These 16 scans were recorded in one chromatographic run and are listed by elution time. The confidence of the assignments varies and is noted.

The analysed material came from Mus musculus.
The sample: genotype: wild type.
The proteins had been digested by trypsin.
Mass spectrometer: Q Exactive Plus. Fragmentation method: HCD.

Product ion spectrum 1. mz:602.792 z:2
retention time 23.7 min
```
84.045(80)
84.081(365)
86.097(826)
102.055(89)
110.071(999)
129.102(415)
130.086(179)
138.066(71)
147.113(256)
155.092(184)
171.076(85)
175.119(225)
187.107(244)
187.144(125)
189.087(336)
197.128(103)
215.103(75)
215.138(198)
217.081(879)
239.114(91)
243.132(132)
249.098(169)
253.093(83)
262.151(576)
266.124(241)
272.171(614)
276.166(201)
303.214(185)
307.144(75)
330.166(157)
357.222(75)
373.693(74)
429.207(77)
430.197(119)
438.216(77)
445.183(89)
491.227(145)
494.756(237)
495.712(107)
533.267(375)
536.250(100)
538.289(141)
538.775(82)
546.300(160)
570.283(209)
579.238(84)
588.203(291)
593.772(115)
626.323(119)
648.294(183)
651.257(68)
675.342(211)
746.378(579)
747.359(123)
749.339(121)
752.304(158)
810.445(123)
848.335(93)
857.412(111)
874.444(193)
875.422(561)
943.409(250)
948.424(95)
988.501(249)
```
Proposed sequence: SEIQ[Deamidated]AEQDRK - 99%
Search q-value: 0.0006; Species: Mus musculus; Neutral mass: 1203.569 Da
Fragment matches: 147.113 = y1+, 303.214 = y2+, 546.300 = y4+, 675.342 = y5+, 746.378 = y6+, 373.693 = y6++, 875.422 = y7+, 438.216 = y7++, 988.501 = y8+, 494.756 = y8++, 217.081 = b2+, 330.166 = b3+, 129.102 = y1-H2O+, 130.086 = y1-NH3+, 857.412 = y7-H2O+, 429.207 = y7-H2O++, 189.087 = a2+, 84.045 = immonium E-H2O, 84.081 = immonium K-NH3, 86.097 = immonium L/I, 102.055 = immonium E

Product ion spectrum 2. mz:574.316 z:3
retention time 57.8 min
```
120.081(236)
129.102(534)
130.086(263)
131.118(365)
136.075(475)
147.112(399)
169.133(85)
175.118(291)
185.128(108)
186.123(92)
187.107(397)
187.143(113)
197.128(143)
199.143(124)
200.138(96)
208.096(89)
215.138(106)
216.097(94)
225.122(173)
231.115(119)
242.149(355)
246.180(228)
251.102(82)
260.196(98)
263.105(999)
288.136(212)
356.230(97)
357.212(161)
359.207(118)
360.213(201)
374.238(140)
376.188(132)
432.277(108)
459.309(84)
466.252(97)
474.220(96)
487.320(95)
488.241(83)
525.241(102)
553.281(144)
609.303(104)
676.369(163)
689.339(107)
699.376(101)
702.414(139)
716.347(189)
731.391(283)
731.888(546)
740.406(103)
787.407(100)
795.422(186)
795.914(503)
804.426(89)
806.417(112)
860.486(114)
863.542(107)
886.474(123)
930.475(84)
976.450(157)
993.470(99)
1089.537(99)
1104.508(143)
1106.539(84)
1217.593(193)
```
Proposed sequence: LQQSH[Carbamidomethyl]PLSASQIQVK - 70%
Neutral mass: 1719.926 Da
Fragment matches: 147.112 = y1+, 246.180 = y2+, 374.238 = y3+, 487.320 = y4+, 702.414 = y6+, 860.486 = y8+, 676.369 = y12++, 740.406 = y13++, 804.426 = y14++, 242.149 = b2+, 1106.539 = b10+, 129.102 = y1-H2O+, 130.086 = y1-NH3+, 356.230 = y3-H2O+, 357.212 = y3-NH3+, 731.391 = y13-H2O++, 731.888 = y13-NH3++, 795.422 = y14-H2O++, 795.914 = y14-NH3++, 225.122 = b2-NH3+, 930.475 = b8-H2O+, 1089.537 = b10-NH3+, 1217.593 = b11-NH3+, 609.303 = b11-NH3++

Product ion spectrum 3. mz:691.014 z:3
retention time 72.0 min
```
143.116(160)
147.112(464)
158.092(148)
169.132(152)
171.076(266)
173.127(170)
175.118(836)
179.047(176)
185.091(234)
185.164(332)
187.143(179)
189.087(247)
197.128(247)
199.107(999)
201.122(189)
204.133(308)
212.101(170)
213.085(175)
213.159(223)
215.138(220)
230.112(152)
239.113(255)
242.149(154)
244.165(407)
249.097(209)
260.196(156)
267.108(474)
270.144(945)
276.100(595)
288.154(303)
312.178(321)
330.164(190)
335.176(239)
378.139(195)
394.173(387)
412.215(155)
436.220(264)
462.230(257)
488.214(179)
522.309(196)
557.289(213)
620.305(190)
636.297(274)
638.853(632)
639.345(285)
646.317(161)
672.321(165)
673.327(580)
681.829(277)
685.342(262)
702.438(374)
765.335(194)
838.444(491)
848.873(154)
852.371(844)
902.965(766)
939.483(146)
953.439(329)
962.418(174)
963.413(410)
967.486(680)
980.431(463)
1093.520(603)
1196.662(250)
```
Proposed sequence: HEEH[Carbamidomethyl]ERPPFVAYPHLR - 35%
Neutral mass: 2070.020 Da
Fragment matches: 175.118 = y1+, 522.309 = y4+, 1196.662 = y10+, 838.444 = y13++, 902.965 = y14++, 967.486 = y15++, 267.108 = b2+, 158.092 = y1-NH3+, 249.097 = b2-H2O+, 378.139 = b3-H2O+, 239.113 = a2+, 685.342 = precursor-NH3+++

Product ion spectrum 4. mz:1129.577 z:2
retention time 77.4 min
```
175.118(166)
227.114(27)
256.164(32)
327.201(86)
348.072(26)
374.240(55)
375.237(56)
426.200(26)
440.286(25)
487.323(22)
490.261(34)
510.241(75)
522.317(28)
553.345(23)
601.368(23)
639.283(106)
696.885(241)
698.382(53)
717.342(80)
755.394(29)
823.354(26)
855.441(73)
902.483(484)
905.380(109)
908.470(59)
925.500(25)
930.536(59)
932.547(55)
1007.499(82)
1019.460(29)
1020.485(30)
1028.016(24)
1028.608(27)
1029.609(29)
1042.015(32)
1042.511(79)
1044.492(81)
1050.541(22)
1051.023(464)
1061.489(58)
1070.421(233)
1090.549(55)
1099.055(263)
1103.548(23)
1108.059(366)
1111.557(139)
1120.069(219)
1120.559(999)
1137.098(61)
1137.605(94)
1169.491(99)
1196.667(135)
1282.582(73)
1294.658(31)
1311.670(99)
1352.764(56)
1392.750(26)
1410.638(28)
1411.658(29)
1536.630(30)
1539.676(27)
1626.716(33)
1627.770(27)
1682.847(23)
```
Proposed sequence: SRHEEHERPPFVAYPHLR isolated at M+1 - 90%
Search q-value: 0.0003; Species: Mus musculus; Neutral mass: 2257.139 Da (M+1 peak)
Fragment matches: 175.118 = y1+, 522.317 = y4+, 1196.667 = y10+, 1352.764 = y11+, 1007.499 = y16++, 510.241 = b4+, 639.283 = b5+, 905.380 = b7+, 1061.489 = b8+, 1042.015 = b17++, 227.114 = b2-NH3+, 1120.069 = precursor-H2O++, 1120.559 = precursor-NH3++, 1042.511 = b17++ 13C

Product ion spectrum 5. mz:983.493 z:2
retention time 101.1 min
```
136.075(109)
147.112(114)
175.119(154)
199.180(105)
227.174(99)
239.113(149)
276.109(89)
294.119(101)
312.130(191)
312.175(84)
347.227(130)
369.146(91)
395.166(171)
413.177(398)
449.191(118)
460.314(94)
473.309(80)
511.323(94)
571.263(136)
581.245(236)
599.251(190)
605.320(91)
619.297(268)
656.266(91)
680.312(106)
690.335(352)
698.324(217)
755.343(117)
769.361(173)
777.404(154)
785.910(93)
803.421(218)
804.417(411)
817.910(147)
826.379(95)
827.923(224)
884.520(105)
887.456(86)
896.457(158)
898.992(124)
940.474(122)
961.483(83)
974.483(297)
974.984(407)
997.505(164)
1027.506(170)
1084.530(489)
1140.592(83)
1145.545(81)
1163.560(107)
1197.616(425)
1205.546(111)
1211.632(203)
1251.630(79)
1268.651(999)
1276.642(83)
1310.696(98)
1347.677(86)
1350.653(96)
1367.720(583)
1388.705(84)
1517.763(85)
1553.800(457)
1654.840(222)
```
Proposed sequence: SSHTWVALSH[Carbamidomethyl]IAGLC[Carbamidomethyl]NR - 70%
Neutral mass: 1964.971 Da
Fragment matches: 175.119 = y1+, 449.191 = y3+, 619.297 = y5+, 690.335 = y6+, 803.421 = y7+, 997.505 = y8+, 1084.530 = y9+, 1197.616 = y10+, 1268.651 = y11+, 1367.720 = y12+, 1553.800 = y13+, 777.404 = y13++, 1654.840 = y14+, 827.923 = y14++, 896.457 = y15++, 312.130 = b3+, 413.177 = b4+, 599.251 = b5+, 698.324 = b6+, 769.361 = b7+, 1163.560 = b10+, 1276.642 = b11+, 1347.677 = b12+, 1251.630 = y11-NH3+, 887.456 = y15-H2O++, 294.119 = b3-H2O+, 395.166 = b4-H2O+, 581.245 = b5-H2O+, 680.312 = b6-H2O+, 1145.545 = b10-H2O+, 571.263 = a5+, 974.483 = precursor-H2O++, 974.984 = precursor-NH3++, 239.113 = internal-HT

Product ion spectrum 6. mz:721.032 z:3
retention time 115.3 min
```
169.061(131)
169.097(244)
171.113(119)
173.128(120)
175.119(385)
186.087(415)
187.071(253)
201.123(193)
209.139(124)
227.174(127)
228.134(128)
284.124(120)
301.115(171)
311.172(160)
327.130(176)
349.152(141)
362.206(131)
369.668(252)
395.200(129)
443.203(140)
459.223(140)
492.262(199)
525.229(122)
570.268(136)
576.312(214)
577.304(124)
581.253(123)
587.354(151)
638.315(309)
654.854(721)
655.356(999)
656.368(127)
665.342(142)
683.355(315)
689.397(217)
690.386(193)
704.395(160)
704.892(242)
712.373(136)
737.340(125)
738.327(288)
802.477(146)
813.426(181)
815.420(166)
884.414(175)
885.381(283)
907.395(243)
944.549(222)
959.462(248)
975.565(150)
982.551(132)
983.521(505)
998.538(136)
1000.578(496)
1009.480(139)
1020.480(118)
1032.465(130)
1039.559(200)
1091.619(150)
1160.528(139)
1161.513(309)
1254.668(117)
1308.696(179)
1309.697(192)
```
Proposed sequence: RHQSGGN[Deamidated]FFEPTLLSNVTR - 65% or RHQ[Deamidated]SGGNFFEPTLLSNVTR - 20%
The doubt is over which residue is modified.
Species: Mus musculus; Neutral mass: 2160.074 Da
Fragment matches (top candidate): 175.119 = y1+, 576.312 = y5+, 689.397 = y6+, 802.477 = y7+, 1000.578 = y9+, 712.373 = y12++, 738.327 = b7+, 369.668 = b7++, 443.203 = b8++, 1032.465 = b9+, 1161.513 = b10+, 581.253 = b10++

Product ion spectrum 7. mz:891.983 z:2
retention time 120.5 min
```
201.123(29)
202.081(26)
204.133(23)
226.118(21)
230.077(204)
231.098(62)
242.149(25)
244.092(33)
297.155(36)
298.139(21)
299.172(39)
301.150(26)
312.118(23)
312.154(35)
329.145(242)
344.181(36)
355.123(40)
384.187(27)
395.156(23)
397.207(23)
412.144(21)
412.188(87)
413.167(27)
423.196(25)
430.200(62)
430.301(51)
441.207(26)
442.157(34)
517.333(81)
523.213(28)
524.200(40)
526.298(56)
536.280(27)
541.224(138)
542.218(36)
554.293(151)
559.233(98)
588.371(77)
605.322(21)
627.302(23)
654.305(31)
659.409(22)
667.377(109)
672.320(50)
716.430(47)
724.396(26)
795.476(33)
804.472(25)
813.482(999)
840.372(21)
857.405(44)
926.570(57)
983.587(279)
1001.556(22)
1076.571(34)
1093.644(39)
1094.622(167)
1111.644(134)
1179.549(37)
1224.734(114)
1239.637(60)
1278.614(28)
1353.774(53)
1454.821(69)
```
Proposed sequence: NN[Deamidated]VTEIQGIPGAASGLIK - 55% or N[Deamidated]NVTEIQGIPGAASGLIK - 40%
The doubt is over which residue is modified.
Species: Mus musculus; Neutral mass: 1781.951 Da
Fragment matches (top candidate): 430.301 = y4+, 517.333 = y5+, 588.371 = y6+, 659.409 = y7+, 716.430 = y8+, 813.482 = y9+, 926.570 = y10+, 983.587 = y11+, 1111.644 = y12+, 1224.734 = y13+, 1353.774 = y14+, 1454.821 = y15+, 230.077 = b2+, 329.145 = b3+, 559.233 = b5+, 672.320 = b6+, 857.405 = b8+, 795.476 = y9-H2O+, 1093.644 = y12-H2O+, 1094.622 = y12-NH3+, 312.118 = b3-NH3+, 413.167 = b4-NH3+, 541.224 = b5-H2O+, 654.305 = b6-H2O+, 840.372 = b8-NH3+, 202.081 = a2+, 301.150 = a3+, 201.123 = internal-VT, 226.118 = internal-PGA, 231.098 = internal-TE, 242.149 = internal-IQ, 297.155 = internal-PGAA, 299.172 = internal-IQG, 344.181 = internal-TEI, 384.187 = internal-PGAAS, 441.207 = internal-PGAASG

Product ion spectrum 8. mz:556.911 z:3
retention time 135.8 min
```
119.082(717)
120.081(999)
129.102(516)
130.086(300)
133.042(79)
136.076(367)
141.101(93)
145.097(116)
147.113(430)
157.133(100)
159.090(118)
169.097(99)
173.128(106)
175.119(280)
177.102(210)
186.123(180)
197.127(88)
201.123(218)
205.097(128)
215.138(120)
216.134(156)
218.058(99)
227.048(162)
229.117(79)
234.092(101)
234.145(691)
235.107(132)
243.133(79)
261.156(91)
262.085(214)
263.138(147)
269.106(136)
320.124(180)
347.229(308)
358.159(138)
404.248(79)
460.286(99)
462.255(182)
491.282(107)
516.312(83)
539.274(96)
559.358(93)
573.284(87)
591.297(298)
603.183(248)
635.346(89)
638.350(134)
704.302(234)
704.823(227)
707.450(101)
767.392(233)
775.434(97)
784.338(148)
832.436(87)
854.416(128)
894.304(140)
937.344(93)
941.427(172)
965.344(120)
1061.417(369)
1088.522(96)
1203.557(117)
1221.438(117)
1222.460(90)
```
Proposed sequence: TC[Carbamidomethyl]GFDFSGALEDISK plus a sodium ion in place of a proton (+21.982 Da), site not determined - 90%
Species: Mus musculus; Neutral mass: 1667.711 Da
Fragment matches: 147.113 = y1+, 234.145 = y2+, 347.229 = y3+, 462.255 = y4+, 591.297 = y5+, 832.436 = y8+, 1203.557 = y11+, 784.338 = y14++, 262.085 = b2+, 603.183 = b5+, 894.304 = b8+, 965.344 = b9+, 129.102 = y1-H2O+, 130.086 = y1-NH3+, 216.134 = y2-H2O+, 573.284 = y5-H2O+, 234.092 = a2+, 937.344 = a9+, 358.159 = internal-LED, 120.081 = immonium F, 133.042 = immonium C(cam)

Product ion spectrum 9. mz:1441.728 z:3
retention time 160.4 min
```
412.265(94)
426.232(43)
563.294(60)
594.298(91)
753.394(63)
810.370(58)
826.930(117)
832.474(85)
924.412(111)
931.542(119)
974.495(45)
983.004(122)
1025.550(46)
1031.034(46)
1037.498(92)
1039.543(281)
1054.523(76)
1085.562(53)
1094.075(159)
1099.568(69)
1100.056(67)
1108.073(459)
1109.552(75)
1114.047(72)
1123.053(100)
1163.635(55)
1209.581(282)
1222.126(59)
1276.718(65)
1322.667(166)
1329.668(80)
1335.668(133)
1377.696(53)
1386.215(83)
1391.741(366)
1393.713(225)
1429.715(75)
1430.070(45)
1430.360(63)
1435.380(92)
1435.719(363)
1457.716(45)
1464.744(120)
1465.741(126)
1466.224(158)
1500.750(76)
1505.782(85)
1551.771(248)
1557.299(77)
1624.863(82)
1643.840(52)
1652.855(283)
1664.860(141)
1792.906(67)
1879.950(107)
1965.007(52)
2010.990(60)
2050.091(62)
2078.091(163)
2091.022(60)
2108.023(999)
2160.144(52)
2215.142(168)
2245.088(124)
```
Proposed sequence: RAALPSHVVTMLDNFPTNLHPMSQLSAAITALNSESNFAR isolated at M+1 - 99%
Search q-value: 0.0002; Species: Mus musculus; Neutral mass: 4322.162 Da (M+1 peak)
Fragment matches: 594.298 = y5+, 810.370 = y7+, 924.412 = y8+, 1037.498 = y9+, 1209.581 = y11+, 1322.667 = y12+, 1393.713 = y13+, 1464.744 = y14+, 1551.771 = y15+, 1664.860 = y16+, 1792.906 = y17+, 1879.950 = y18+, 2010.990 = y19+, 2108.023 = y20+, 1054.523 = y20++, 2245.088 = y21+, 1123.053 = y21++, 1335.668 = y25++, 1466.224 = y27++, 412.265 = b4+, 832.474 = b8+, 931.542 = b9+, 1163.635 = b11+, 1276.718 = b12+, 1391.741 = b13+, 1505.782 = b14+, 753.394 = b14++, 1652.855 = b15+, 826.930 = b15++, 1965.007 = b18+, 983.004 = b18++, 2078.091 = b19+, 1039.543 = b19++, 2215.142 = b20+, 1108.073 = b20++, 1222.126 = b22++, 1329.668 = b24++, 1386.215 = b25++, 1429.715 = b26++, 1500.750 = b28++, 1557.299 = b29++, 2091.022 = y20-NH3+, 1114.047 = y21-H2O++, 1457.716 = y27-NH3++, 974.495 = b18-NH3++, 1031.034 = b19-NH3++, 1099.568 = b20-NH3++, 1377.696 = b25-NH3++, 1624.863 = a15+, 2050.091 = a19+, 1435.380 = precursor-H2O+++, 1435.719 = precursor-NH3+++, 426.232 = internal-PTNL, 563.294 = internal-PTNLH, 1465.741 = y14+ 13C

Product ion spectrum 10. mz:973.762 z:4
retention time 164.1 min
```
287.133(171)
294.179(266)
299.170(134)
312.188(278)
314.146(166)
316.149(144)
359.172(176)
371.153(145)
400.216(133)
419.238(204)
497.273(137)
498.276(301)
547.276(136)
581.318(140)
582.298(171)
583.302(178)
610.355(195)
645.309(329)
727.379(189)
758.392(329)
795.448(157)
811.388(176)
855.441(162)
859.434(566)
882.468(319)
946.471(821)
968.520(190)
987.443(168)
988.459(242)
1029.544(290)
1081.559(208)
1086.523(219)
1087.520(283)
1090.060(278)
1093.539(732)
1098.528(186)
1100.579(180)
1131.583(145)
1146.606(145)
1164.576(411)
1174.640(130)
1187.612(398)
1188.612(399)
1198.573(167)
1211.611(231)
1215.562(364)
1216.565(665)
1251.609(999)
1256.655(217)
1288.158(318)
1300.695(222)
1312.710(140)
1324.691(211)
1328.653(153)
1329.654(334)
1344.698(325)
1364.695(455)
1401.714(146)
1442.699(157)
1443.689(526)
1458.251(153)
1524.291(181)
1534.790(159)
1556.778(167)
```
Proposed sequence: FSPLTANLMNLLAENGRLGNTQGIISAFSTIM[Oxidation]SVHR isolated at M+2 - 80%
Neutral mass: 3891.019 Da (M+2 peak)
Fragment matches: 498.276 = y4+, 645.309 = y5+, 758.392 = y6+, 859.434 = y7+, 946.471 = y8+, 1093.539 = y9+, 547.276 = y9++, 1164.576 = y10+, 1251.609 = y11+, 1364.695 = y12+, 1534.790 = y14+, 882.468 = y16++, 1288.158 = y24++, 1344.698 = y25++, 1458.251 = y27++, 795.448 = y7-CH4SO+, 1029.544 = y9-CH4SO+, 1100.579 = y10-CH4SO+, 1187.612 = y11-CH4SO+, 1300.695 = y12-CH4SO+, 314.146 = b3-H2O+, 287.133 = internal-TAN, 294.179 = internal-PLT-H2O, 299.170 = internal-ANL, 312.188 = internal-PLT, 359.172 = internal-NLM, 400.216 = internal-LTAN, 497.273 = internal-PLTAN, 610.355 = internal-PLTANL, 1188.612 = y11-CH4SO+ 13C

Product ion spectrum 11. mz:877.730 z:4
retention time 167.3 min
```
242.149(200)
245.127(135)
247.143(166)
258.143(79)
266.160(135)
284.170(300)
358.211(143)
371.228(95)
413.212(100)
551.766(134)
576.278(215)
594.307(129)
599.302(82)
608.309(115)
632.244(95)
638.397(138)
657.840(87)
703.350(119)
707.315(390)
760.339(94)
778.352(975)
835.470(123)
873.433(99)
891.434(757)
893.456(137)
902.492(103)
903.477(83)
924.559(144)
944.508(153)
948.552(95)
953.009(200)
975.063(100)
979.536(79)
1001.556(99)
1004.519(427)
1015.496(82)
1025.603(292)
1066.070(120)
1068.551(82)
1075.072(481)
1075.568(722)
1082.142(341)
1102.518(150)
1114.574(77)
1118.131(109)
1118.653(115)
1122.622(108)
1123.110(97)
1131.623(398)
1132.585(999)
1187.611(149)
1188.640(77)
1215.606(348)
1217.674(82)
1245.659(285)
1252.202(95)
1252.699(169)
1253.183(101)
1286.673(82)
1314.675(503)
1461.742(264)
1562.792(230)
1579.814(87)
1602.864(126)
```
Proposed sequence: VFEGNRPTNSIVFTKLTPFILGALIAMYEHK isolated at M+1 - 99%
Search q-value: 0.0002; Species: Mus musculus; Neutral mass: 3506.891 Da (M+1 peak)
Fragment matches: 284.170 = y2+, 413.212 = y3+, 576.278 = y4+, 707.315 = y5+, 778.352 = y6+, 891.434 = y7+, 1004.519 = y8+, 1075.568 = y9+, 1132.585 = y10+, 1245.659 = y11+, 1602.864 = y14+, 247.143 = b2+, 703.350 = b6+, 1015.496 = b9+, 1102.518 = b10+, 551.766 = b10++, 1215.606 = b11+, 608.309 = b11++, 1314.675 = b12+, 657.840 = b12++, 1461.742 = b13+, 1562.792 = b14+, 902.492 = b16++, 953.009 = b17++, 1075.072 = b19++, 1131.623 = b20++, 266.160 = y2-H2O+, 760.339 = y6-H2O+, 873.433 = y7-H2O+, 1114.574 = y10-H2O+, 599.302 = b11-H2O++, 944.508 = b17-NH3++, 1066.070 = b19-H2O++, 1122.622 = b20-H2O++, 1123.110 = b20-NH3++, 1187.611 = a11+, 1286.673 = a12+, 242.149 = internal-LGA, 245.127 = internal-PF, 358.211 = internal-PFI

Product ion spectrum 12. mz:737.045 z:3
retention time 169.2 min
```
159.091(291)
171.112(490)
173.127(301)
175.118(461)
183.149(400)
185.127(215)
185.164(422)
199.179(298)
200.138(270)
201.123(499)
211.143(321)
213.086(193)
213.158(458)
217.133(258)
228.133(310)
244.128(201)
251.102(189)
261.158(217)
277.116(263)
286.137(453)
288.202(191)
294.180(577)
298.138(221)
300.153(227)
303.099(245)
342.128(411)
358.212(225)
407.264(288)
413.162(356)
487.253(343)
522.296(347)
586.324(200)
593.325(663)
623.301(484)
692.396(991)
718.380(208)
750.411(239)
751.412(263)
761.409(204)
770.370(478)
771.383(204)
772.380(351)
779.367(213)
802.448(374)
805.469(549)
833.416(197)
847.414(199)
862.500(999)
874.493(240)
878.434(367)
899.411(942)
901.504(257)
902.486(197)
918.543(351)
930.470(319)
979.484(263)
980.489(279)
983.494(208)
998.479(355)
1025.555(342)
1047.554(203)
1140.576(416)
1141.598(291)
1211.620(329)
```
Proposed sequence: DPEAPIFQVADYGIVADLFK isolated at M+1 - 50% or DPEAPIFQ[Deamidated]VADYGIVADLFK - 40%
Deamidation and a 13C precursor both add about 1 Da.
Species: Mus musculus; Neutral mass: 2208.113 Da (M+1 peak)
Fragment matches (top candidate): 294.180 = y2+, 407.264 = y3+, 522.296 = y4+, 593.325 = y5+, 692.396 = y6+, 805.469 = y7+, 862.500 = y8+, 1025.555 = y9+, 1140.576 = y10+, 1211.620 = y11+, 213.086 = b2+, 342.128 = b3+, 413.162 = b4+, 623.301 = b6+, 770.370 = b7+, 979.484 = b9-H2O+, 286.137 = internal-VAD, 298.138 = internal-PEA, 300.153 = internal-ADL, 358.212 = internal-PIF, 980.489 = b9-H2O+ 13C

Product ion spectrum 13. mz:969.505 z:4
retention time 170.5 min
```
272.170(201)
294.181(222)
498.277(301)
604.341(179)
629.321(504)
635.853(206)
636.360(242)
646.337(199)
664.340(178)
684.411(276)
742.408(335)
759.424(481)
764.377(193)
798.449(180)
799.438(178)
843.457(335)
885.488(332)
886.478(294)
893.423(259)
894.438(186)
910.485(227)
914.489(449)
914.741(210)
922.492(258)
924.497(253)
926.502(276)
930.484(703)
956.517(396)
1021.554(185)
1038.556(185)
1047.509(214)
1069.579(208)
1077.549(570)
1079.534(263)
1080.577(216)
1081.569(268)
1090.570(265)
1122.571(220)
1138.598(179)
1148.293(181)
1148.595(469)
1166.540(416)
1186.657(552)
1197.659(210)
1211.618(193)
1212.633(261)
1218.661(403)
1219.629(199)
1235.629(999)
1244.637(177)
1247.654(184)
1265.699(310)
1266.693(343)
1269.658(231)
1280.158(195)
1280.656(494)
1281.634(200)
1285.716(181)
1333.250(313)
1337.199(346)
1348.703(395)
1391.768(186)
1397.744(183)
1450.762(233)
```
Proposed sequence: FSPLTANLMNLLAEN[Deamidated]GRLGNTQGIISAFSTIMSVHR - 55% or FSPLTANLMNLLAENGRLGN[Deamidated]TQGIISAFSTIMSVHR - 15% or FSPLTANLMNLLAENGRLGNTQ[Deamidated]GIISAFSTIMSVHR - 5% or FSPLTANLMN[Deamidated]LLAENGRLGNTQGIISAFSTIMSVHR - 5%
The doubt is over which residue is modified.
Species: Mus musculus; Neutral mass: 3873.991 Da
Fragment matches (top candidate): 498.277 = y4+, 629.321 = y5+, 742.408 = y6+, 843.457 = y7+, 930.484 = y8+, 1077.549 = y9+, 1148.595 = y10+, 1235.629 = y11+, 1348.703 = y12+, 1280.656 = y24++, 1337.199 = y25++, 1450.762 = y27++, 922.492 = y17-H2O++

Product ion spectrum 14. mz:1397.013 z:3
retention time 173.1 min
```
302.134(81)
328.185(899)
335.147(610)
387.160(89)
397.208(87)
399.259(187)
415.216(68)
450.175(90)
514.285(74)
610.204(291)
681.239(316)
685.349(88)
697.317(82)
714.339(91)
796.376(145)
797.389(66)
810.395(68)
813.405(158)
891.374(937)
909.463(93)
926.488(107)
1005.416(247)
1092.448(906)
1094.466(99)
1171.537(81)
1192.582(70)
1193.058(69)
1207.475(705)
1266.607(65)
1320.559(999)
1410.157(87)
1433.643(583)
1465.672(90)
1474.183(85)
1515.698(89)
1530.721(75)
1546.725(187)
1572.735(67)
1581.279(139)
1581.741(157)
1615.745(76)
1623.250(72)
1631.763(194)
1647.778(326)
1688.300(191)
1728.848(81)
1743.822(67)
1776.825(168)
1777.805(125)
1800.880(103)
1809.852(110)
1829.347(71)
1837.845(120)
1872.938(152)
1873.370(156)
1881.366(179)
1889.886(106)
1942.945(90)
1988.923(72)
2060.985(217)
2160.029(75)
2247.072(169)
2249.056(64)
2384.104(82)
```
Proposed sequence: VLN[Deamidated]VSGNQLTTLEESAFHSVGNLETLILDSNPLAC[Carbamidomethyl]DC[Carbamidomethyl]R isolated at M+1 - 90%
Species: Mus musculus; Neutral mass: 4188.017 Da (M+1 peak)
Fragment matches: 335.147 = y2+, 450.175 = y3+, 610.204 = y4+, 681.239 = y5+, 891.374 = y7+, 1005.416 = y8+, 1092.448 = y9+, 1207.475 = y10+, 1320.559 = y11+, 1433.643 = y12+, 1546.725 = y13+, 1647.778 = y14+, 1776.825 = y15+, 1889.886 = y16+, 2060.985 = y18+, 2160.029 = y19+, 2247.072 = y20+, 2384.104 = y21+, 1474.183 = y26++, 1530.721 = y27++, 1631.763 = y29++, 1688.300 = y30++, 1837.845 = y33++, 1881.366 = y34++, 328.185 = b3+, 514.285 = b5+, 685.349 = b7+, 813.405 = b8+, 926.488 = b9+, 1465.672 = y26-NH3++, 1572.735 = y28-NH3++, 1623.250 = y29-NH3++, 1743.822 = y31-NH3++, 1829.347 = y33-NH3++, 796.376 = b8-NH3+, 909.463 = b9-NH3+, 302.134 = internal-N[Deamidated]VS, 387.160 = internal-SGNQ, 415.216 = internal-LN[Deamidated]VS

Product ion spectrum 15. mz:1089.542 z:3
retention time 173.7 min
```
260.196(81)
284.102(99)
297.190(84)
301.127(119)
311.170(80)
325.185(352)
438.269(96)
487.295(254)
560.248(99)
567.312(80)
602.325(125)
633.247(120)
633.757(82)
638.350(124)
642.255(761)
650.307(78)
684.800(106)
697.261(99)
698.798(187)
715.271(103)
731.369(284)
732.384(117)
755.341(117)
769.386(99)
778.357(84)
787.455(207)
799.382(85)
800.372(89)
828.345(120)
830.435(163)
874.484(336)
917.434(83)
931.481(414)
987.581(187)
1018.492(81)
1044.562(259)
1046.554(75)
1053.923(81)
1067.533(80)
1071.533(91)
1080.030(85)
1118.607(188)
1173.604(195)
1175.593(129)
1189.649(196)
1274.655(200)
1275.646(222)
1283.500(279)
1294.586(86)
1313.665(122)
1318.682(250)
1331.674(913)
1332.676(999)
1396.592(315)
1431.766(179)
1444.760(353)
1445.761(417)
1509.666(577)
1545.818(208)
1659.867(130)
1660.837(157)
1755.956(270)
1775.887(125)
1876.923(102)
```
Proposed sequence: DHFLHQC[Carbamidomethyl]ETDIIPNILEAMISGELDILK isolated at M+2 - 85% or DHFLHQC[Carbamidomethyl]ETDIIPN[Deamidated]ILEAMISGELDILK isolated at M+1 - 5%
Deamidation and a 13C precursor both add about 1 Da.
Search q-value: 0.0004; Species: Mus musculus; Neutral mass: 3265.604 Da (M+2 peak)
Fragment matches (top candidate): 260.196 = y2+, 787.455 = y7+, 874.484 = y8+, 987.581 = y9+, 1118.607 = y10+, 1189.649 = y11+, 1318.682 = y12+, 1431.766 = y13+, 1755.956 = y16+, 650.307 = b5+, 778.357 = b6+, 1283.500 = b10+, 642.255 = b10++, 1396.592 = b11+, 698.798 = b11++, 1509.666 = b12+, 755.341 = b12++, 917.434 = b15++, 633.247 = b10-H2O++, 325.185 = internal-IPN, 438.269 = internal-IIPN, 567.312 = internal-PNILE, 638.350 = internal-PNILEA

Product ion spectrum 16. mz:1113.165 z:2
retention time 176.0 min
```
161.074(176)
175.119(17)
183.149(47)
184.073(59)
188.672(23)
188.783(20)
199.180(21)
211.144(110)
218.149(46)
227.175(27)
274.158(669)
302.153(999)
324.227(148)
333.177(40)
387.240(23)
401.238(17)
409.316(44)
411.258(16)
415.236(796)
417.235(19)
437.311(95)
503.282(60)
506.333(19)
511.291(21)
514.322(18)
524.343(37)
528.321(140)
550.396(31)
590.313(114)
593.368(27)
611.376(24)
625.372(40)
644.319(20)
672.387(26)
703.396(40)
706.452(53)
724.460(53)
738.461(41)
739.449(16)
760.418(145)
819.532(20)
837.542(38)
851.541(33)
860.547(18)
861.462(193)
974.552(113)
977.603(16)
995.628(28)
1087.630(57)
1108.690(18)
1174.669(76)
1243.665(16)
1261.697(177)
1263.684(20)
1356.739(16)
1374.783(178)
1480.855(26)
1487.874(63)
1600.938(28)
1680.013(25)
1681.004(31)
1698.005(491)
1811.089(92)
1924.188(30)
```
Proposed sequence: [Carbamidomethyl]-MLILPLIISSLITGLSGLDAK - 70%
Neutral mass: 2224.315 Da
Fragment matches: 218.149 = y2+, 333.177 = y3+, 503.282 = y5+, 590.313 = y6+, 703.396 = y7+, 760.418 = y8+, 861.462 = y9+, 974.552 = y10+, 1087.630 = y11+, 1174.669 = y12+, 1261.697 = y13+, 1374.783 = y14+, 1487.874 = y15+, 1600.938 = y16+, 1698.005 = y17+, 1811.089 = y18+, 302.153 = b2+, 415.236 = b3+, 528.321 = b4+, 625.372 = b5+, 738.461 = b6+, 851.541 = b7+, 161.074 = a1+, 274.158 = a2+, 387.240 = a3+, 183.149 = internal-LP-CO, 199.180 = internal-LI-CO, 211.144 = internal-LP, 227.175 = internal-LI, 324.227 = internal-ILP, 401.238 = internal-IISS, 437.311 = internal-LILP, 524.343 = internal-PLIIS, 611.376 = internal-PLIISS